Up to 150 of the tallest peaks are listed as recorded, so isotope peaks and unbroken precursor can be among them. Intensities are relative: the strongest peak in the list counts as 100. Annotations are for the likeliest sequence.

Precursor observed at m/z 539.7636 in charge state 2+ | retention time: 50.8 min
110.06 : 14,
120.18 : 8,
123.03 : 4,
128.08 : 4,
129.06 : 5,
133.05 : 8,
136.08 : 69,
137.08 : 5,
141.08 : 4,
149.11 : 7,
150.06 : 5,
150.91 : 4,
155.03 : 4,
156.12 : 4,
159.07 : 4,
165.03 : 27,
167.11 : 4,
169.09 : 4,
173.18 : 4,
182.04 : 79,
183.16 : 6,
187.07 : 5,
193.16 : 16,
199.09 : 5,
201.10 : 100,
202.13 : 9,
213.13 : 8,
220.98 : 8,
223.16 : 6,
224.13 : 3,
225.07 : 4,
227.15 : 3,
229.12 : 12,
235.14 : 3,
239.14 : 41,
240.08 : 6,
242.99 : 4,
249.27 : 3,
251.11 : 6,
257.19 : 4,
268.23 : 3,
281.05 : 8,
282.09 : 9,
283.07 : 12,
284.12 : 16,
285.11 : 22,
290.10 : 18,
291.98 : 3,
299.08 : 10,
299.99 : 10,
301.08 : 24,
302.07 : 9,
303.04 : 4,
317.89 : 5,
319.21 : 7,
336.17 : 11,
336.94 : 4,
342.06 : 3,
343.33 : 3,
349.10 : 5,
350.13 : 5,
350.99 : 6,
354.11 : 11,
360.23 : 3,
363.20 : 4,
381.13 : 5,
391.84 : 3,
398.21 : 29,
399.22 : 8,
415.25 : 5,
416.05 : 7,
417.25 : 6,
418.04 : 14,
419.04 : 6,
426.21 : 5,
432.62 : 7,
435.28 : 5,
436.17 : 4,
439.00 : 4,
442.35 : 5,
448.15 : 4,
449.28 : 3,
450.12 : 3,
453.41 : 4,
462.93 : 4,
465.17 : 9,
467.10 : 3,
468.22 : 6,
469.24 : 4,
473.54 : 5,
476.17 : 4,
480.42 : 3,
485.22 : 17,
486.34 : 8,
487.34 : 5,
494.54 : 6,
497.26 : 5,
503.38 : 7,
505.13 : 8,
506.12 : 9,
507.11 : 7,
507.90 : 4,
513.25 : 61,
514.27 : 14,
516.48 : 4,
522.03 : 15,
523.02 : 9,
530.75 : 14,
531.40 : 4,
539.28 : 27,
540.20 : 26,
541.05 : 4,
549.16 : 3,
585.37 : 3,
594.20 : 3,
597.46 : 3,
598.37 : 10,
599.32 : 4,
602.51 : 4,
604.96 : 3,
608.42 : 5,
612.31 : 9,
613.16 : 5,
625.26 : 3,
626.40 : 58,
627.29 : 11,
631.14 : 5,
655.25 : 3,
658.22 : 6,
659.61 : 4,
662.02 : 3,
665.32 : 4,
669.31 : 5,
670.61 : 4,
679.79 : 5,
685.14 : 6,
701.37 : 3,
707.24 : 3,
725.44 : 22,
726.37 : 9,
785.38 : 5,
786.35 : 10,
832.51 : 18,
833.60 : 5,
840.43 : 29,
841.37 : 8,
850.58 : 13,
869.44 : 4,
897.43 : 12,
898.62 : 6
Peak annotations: 182.04 y1+ | 239.14 y2+ | 354.11 y3+ | 850.58 y7+ | 229.12 b2+ | 513.25 b4+ | 626.40 b5+ | 725.44 b6+ | 840.43 b7+ | 897.43 b8+ | 336.17 y3-H2O+ | 201.10 a2+ | 598.37 a5+ | 530.75 prec-H2O++ | 110.06 imm H | 120.18 imm F | 136.08 imm Y | 514.27 b4+ isotope | 627.29 b5+ isotope | 726.37 b6+ isotope | 841.37 b7+ isotope | 898.62 b8+ isotope
Ranked matches: {"DIFHIVDGY": 0.99}
Modifications: none | Calculated mass: 1077.5131 Da | Precursor mass error: -0.4 ppm | Share of listed intensity explained: 42% | Cleavages seen: 6 of 8 | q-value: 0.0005 | Source protein: Extracellular solute-binding protein family 1 (Ccel_2112, B8I424) | Species: Ruminiclostridium cellulolyticum | Precursor neutral mass: 1077.513 Da | Specificity: one end was not made by the enzyme

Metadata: Protease used: trypsin. MS2 spectra: HCD, acquired on LTQ Orbitrap Elite. Fragments were measured at unit resolution, so match them within 0.5 m/z.